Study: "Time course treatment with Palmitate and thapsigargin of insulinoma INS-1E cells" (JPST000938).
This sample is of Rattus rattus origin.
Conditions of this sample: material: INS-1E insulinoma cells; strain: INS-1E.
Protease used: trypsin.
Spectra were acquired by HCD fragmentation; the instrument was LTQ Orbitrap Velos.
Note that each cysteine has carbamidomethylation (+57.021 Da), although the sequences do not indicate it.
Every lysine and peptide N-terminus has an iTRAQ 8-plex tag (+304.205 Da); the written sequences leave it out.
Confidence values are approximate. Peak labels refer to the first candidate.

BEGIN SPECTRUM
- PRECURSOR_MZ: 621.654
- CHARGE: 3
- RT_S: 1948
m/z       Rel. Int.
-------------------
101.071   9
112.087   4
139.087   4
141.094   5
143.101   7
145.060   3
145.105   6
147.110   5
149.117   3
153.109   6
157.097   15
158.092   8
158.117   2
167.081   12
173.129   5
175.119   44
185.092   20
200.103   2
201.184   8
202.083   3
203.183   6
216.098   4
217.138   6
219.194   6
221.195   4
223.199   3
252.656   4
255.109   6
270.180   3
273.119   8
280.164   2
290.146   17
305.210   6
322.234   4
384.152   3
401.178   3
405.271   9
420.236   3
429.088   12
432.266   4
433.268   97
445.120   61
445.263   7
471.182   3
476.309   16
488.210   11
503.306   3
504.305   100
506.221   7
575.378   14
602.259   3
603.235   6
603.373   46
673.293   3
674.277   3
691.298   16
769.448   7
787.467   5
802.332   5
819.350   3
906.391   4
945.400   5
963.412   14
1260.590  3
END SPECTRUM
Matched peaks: 101.071 is immonium Q; 112.087 is immonium R-NH3; 145.060 is internal GS; 157.097 is internal PS-CO; 158.092 is y1-NH3; 167.081 is internal PS-H2O; 175.119 is y1; 185.092 is internal PS; 200.103 is internal QA; 202.083 is internal NS; 216.098 is internal SQ; 273.119 is y2-NH3; 290.146 is y2; 305.210 is tag ion; 401.178 is y3-H2O; 405.271 is a1; 433.268 is b1; 476.309 is a2; 488.210 is y4-H2O; 504.305 is b2; 506.221 is y4; 575.378 is a3; 602.259 is y5-H2O; 603.235 is y5-NH3; 603.373 is b3; 673.293 is y6-H2O; 674.277 is y6-NH3; 691.298 is y6; 769.448 is b5-H2O; 787.467 is b5; 802.332 is y7-NH3; 819.350 is y7; 906.391 is y8; 945.400 is y9-H2O; 963.412 is y9; 1260.590 is y12
What it could be:
  QAVPSIGSQANSEDR, near certain
PTMs: only the fixed ones | Share of listed intensity explained: 74% | Protein: Cyclin-dependent kinase inhibitor 1B (Cdkn1b, A0ABK0LCD0) | Stretches of unproven order: P4-S5, A10-N11, S12-E13